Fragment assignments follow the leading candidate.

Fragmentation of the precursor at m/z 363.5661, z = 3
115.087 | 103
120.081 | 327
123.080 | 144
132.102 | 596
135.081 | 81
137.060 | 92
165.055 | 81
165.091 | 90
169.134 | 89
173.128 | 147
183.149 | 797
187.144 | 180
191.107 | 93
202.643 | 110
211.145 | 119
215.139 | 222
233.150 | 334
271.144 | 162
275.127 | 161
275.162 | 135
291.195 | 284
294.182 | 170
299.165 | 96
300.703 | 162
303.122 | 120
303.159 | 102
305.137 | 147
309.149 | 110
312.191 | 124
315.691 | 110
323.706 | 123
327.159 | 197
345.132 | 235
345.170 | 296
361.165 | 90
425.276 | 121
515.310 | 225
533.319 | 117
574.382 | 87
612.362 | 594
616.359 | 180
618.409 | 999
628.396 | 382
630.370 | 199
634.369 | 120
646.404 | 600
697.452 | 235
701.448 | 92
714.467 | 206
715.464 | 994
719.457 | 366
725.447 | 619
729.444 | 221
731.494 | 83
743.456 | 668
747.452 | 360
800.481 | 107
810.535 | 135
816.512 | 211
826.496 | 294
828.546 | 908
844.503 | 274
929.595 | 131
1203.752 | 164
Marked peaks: 132.102 y1 +L | 233.150 y2 +T | 533.319 b4 | 646.404 b5 +I | 323.706 b5^2 | 743.456 b6 +P | 215.139 y2-H2O | 425.276 y4-H2O | 515.310 b4-H2O | 628.396 b5-H2O | 725.447 b6-H2O | 618.409 a5 | 715.464 a6 | 294.182 TIP-H2O internal | 312.191 TIP internal | 120.081 immonium F
Assignment: RKFTIPLTL (confidence 99%)
Modifications: none; Chemical formula: C52H89N13O12; Precursor mass error: +1.0 ppm; Bonds covered: 5 of 8; Protein match: Nucleotide sugar transporter SLC35D2 (SLC35D2, Q76EJ3); Residues: 124-132; Protein's organism: Homo sapiens; Observed mass: 1087.676 Da

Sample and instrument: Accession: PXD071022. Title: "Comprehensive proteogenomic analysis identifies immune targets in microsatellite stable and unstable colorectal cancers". The sample material stems from Homo sapiens. Enzyme field: none; sample not digested. The measurements were made on Orbitrap Ascend.